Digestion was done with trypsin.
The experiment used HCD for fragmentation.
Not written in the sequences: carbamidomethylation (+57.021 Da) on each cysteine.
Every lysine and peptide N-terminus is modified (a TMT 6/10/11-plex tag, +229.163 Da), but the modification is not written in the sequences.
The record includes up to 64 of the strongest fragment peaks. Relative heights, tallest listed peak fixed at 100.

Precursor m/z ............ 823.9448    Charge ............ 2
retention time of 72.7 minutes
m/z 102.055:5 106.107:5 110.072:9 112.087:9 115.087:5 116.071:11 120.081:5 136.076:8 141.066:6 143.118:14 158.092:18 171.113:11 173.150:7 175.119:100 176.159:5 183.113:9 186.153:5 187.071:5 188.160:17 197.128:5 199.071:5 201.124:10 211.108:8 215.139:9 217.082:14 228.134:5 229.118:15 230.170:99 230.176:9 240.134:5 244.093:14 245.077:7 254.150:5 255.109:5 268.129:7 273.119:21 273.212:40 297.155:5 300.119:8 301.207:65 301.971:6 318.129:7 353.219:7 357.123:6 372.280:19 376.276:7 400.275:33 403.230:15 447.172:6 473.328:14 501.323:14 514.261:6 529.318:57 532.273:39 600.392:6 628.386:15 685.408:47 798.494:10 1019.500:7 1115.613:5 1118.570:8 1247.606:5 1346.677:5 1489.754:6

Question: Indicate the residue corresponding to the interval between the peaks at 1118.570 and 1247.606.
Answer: Observed 129.036, residue mass 129.043, matched to glutamate (E).

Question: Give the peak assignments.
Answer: 175.119 (y1 +R); 403.230 (y3 +LD); 532.273 (y4 +E); 1019.500 (y9); 1118.570 (y10 +V); 1247.606 (y11 +E); 1346.677 (y12 +V); 301.207 (b1 +A); 400.275 (b2 +V); 529.318 (b3 +E); 628.386 (b4 +V); 685.408 (b5 +G); 798.494 (b6 +I); 1115.613 (b9 +TTD); 158.092 (y1-NH3); 273.119 (y2-NH3); 514.261 (y4-H2O); 273.212 (a1); 372.280 (a2); 501.323 (a3); 600.392 (a4); 143.118 (internal GI-CO); 171.113 (internal GI); 197.128 (internal IT-H2O); 199.071 (internal TD-H2O); 201.124 (internal VE-CO); 211.108 (internal VE-H2O); 215.139 (internal IT); 217.082 (internal TD); 229.118 (internal VE); 245.077 (internal DE); 300.119 (internal TTD-H2O); 318.129 (internal TTD); 447.172 (internal TTDE); 102.055 (immonium E); 112.087 (immonium R-NH3); 230.170 (tag ion)

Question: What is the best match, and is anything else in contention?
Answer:
1. AVEVGITTDELDR | 99%

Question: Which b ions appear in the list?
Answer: b1, b2, b3, b4, b5, b6 and b9.